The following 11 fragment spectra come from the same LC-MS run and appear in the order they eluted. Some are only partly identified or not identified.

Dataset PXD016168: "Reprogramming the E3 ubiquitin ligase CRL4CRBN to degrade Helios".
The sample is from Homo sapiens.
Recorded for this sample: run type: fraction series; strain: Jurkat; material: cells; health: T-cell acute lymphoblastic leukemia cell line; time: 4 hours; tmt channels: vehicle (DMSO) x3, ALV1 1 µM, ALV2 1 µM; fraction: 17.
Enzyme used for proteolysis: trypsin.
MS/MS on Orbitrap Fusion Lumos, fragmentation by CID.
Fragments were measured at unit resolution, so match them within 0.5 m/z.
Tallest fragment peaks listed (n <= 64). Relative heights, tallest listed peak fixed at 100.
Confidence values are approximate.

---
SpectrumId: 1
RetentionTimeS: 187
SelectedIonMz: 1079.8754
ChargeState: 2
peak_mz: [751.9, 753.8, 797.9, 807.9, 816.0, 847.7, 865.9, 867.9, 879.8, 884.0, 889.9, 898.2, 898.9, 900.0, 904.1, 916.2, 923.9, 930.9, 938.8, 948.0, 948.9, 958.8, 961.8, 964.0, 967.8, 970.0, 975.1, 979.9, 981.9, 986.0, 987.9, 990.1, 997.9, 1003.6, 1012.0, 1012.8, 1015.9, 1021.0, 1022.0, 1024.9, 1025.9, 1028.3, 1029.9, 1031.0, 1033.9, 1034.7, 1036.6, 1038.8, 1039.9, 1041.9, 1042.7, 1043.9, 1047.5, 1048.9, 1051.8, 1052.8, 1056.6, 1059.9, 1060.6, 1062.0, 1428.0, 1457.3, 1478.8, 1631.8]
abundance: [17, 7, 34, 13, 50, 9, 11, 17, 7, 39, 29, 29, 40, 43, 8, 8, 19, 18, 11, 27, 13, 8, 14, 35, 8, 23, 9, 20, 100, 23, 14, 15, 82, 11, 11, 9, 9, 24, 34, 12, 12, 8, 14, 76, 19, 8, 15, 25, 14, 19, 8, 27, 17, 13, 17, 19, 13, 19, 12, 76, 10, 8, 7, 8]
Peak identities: no assignments
Candidates: no confident match
Precursor neutral mass: 2157.736 Da

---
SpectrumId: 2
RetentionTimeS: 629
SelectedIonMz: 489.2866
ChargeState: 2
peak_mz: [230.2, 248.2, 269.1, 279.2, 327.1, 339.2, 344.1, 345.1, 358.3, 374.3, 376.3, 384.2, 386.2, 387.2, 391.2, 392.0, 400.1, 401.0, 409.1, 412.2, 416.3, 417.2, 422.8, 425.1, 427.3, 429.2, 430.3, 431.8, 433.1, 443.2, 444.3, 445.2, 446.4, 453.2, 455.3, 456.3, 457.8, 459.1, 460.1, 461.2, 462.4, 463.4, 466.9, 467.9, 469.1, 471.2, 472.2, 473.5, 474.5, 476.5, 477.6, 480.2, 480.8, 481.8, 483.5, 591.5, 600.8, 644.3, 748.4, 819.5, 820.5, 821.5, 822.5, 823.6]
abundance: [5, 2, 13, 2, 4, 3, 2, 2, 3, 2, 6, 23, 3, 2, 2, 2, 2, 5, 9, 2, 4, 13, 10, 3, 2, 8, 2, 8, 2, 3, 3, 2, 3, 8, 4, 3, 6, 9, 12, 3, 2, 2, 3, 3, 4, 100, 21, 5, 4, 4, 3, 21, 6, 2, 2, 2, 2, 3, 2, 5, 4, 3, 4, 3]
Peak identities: no assignments
Candidates: none found
Precursor neutral mass: 976.559 Da

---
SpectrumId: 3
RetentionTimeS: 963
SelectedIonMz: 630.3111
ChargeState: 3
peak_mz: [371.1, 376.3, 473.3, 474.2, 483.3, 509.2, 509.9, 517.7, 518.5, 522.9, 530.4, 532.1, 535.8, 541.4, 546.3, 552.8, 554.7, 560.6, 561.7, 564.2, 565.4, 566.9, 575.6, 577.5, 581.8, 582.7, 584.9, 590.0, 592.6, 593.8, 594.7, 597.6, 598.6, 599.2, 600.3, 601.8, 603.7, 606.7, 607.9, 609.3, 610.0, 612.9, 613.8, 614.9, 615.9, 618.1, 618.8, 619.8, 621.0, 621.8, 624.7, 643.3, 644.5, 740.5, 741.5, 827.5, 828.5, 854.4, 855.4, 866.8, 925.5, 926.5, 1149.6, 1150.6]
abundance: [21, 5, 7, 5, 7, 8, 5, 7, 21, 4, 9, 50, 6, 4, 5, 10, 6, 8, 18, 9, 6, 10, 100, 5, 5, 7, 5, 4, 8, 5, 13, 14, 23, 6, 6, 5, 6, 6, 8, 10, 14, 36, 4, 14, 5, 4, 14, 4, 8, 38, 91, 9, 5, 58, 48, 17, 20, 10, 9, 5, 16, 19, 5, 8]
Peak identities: y6 546.3, y7 +P 643.3, y8 +P 740.5, y8 2+ 371.1, y9 +S 827.5, y11 2+ +AH 518.5, b5 854.4, b6 +A 925.5, b7 2+ +H 532.1, b8 +S 1149.6, b8 2+ 575.6, b9-H2O 2+ 614.9, prec-H2O 3+ 624.7, y7 M+1 644.5
Candidates: {"(tmt)-TAYC(cam)EAHSPPGAATAR": "80%"}
Precursor neutral mass: 1887.911 Da

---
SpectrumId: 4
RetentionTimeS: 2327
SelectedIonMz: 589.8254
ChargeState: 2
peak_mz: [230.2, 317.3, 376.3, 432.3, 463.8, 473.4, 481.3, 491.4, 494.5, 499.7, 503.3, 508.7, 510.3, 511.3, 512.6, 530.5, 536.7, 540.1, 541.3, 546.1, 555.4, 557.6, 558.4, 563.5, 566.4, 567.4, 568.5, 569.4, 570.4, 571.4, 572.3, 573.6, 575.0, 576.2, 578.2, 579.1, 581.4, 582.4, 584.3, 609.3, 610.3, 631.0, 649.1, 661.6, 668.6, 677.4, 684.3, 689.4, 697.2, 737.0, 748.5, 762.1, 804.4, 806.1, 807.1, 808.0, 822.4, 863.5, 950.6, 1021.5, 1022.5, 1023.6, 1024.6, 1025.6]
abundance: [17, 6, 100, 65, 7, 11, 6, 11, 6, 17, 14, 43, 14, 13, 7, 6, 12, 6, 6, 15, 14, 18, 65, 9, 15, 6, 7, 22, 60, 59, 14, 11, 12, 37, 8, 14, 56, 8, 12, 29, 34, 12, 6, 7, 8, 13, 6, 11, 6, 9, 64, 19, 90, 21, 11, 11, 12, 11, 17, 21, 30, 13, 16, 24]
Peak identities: no assignments
Candidates: not identified
Precursor neutral mass: 1177.636 Da

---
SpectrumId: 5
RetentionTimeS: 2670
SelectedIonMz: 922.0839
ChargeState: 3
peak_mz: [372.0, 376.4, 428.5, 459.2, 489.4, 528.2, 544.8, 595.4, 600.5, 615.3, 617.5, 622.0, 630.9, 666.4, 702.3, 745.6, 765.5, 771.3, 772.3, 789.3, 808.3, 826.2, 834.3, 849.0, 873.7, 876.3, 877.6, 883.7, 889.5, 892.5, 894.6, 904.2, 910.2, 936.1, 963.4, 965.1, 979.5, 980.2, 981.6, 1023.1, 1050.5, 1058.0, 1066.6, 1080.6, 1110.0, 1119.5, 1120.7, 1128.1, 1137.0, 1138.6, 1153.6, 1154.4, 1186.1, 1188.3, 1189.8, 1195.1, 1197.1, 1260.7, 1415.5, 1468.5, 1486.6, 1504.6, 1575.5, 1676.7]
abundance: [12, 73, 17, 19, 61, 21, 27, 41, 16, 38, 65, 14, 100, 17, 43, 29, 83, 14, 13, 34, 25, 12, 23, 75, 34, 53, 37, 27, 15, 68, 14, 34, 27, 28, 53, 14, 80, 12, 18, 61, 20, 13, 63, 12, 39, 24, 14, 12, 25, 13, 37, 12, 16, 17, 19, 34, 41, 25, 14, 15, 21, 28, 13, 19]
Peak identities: no assignments
Candidates: none found
Precursor neutral mass: 2763.230 Da

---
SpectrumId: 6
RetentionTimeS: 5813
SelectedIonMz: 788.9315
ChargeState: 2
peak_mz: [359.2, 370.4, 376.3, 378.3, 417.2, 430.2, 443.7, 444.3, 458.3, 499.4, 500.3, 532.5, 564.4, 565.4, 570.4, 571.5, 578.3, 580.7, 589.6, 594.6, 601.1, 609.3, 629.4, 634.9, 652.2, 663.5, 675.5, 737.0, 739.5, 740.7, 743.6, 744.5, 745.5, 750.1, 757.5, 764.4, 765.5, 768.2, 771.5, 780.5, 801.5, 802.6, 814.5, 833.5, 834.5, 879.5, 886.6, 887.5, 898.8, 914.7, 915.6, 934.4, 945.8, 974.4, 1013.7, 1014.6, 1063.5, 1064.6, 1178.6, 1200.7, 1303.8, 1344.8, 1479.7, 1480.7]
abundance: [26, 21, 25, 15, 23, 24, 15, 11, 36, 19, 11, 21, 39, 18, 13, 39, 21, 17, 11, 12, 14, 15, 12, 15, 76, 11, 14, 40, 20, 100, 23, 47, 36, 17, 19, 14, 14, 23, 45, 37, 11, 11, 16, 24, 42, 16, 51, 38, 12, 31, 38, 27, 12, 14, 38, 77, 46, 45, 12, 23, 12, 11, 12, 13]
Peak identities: no assignments
Candidates: unidentified
Precursor neutral mass: 1575.848 Da

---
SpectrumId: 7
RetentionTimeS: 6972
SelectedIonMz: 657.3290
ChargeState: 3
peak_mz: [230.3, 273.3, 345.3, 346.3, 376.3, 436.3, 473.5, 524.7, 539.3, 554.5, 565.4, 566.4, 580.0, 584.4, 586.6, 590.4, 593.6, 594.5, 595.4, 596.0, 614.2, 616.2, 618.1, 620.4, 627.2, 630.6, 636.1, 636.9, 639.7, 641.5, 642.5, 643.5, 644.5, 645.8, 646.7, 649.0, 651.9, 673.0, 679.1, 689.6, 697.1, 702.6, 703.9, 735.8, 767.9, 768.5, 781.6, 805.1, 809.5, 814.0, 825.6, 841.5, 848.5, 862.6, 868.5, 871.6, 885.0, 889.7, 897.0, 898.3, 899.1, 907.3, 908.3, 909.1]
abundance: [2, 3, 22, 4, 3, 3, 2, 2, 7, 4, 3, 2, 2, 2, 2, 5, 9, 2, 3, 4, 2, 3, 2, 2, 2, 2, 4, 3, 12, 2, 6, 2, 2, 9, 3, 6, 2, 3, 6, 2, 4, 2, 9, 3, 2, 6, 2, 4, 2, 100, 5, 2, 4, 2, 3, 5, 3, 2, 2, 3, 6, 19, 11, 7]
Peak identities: no assignments
Candidates: no reliable match
Precursor neutral mass: 1968.965 Da

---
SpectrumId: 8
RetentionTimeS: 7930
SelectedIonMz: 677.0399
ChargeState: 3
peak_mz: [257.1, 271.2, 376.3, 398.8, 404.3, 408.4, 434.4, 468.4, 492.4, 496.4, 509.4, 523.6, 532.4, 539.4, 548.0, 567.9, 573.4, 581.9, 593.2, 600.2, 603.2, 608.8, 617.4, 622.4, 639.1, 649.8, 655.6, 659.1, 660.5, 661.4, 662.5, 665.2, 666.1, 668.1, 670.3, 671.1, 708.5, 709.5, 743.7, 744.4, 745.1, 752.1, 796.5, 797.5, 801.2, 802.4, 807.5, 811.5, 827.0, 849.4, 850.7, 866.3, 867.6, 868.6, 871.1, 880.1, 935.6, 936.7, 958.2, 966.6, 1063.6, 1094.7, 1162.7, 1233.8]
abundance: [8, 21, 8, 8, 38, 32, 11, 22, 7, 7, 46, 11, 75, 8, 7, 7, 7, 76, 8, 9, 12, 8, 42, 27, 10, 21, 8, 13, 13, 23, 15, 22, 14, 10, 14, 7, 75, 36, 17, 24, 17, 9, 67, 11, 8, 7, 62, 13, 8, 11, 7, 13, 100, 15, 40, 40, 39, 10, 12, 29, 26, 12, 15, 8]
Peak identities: y1 +K(tmt) 376.3, y6 867.6, y6 2+ 434.4, y7 +V 966.6, y14 2+ 827.0, b8 1063.6, b8 2+ 532.4, b9 +V 1162.7, b9 2+ 581.9, y6-NH3 850.7, y8-H2O 2+ 539.4, y9-H2O 2+ 567.9, a4 661.4, y6 M+1 868.6
Candidates: {"(tmt)-M(ox)TPNSTGEVPSPIPK(tmt)": "60%"}
Precursor neutral mass: 2028.098 Da

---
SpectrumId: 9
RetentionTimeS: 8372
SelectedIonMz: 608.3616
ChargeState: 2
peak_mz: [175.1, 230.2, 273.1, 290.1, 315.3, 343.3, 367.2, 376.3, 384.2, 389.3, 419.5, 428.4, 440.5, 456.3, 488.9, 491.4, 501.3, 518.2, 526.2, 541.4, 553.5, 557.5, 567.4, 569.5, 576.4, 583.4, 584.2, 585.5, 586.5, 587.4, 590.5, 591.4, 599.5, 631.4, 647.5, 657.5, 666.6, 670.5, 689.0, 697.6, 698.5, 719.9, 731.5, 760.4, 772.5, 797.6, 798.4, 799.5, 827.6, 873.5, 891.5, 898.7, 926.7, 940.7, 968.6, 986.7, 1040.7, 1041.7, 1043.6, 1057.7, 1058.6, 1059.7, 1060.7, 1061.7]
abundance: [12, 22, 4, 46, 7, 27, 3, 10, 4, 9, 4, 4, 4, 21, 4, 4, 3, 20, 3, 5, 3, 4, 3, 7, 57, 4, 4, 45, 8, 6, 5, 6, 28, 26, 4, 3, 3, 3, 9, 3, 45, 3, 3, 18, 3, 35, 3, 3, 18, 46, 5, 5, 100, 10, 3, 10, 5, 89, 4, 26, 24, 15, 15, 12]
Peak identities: y1 +R 175.1, y5 631.4, y6 +E 760.4, y7 +I 873.5, b1 +(tmt)-L 343.3, b2 +I 456.3, b3 +E 585.5, b7 1041.7, b3-H2O 567.4, a1 315.3, a3 557.5, prec-H2O 2+ 599.5, b3 M+1 586.5
Candidates: {"(tmt)-LIERGGWR": "60%"}
Precursor neutral mass: 1214.709 Da

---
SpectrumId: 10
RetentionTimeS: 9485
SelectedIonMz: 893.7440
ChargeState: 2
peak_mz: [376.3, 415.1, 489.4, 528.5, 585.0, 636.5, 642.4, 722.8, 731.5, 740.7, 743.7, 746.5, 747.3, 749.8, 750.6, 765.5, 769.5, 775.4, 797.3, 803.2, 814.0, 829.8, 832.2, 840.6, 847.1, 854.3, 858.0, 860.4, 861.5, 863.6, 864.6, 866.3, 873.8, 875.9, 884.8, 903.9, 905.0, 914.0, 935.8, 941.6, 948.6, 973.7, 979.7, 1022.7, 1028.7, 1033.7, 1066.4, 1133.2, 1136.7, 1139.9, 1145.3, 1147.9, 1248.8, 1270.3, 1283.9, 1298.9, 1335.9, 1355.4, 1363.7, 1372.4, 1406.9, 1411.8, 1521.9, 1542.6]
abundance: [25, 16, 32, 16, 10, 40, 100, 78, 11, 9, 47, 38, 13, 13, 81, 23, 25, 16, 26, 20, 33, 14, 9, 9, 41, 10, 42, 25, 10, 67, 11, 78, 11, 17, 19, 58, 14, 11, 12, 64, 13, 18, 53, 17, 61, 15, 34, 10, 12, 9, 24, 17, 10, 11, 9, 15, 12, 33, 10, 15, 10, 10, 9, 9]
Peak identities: no assignments
Candidates: no reliable match
Precursor neutral mass: 1785.473 Da

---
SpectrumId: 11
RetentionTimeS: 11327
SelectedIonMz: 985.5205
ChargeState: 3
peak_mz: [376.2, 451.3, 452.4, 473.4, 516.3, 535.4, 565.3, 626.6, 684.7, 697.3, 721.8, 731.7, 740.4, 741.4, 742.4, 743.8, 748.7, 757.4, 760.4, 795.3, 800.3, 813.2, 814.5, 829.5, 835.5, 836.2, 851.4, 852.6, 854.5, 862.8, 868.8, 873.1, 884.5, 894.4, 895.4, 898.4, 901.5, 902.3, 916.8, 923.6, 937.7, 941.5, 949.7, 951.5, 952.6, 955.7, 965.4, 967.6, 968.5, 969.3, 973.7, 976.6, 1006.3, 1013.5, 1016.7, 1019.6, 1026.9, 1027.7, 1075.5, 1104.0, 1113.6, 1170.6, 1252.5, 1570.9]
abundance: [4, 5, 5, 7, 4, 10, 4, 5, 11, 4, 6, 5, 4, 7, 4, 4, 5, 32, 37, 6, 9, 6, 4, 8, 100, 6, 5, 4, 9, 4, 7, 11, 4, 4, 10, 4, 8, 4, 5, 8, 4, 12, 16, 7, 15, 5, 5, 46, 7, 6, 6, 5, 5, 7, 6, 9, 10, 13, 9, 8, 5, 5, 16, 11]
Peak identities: no assignments
Candidates: not identified
Precursor neutral mass: 2953.540 Da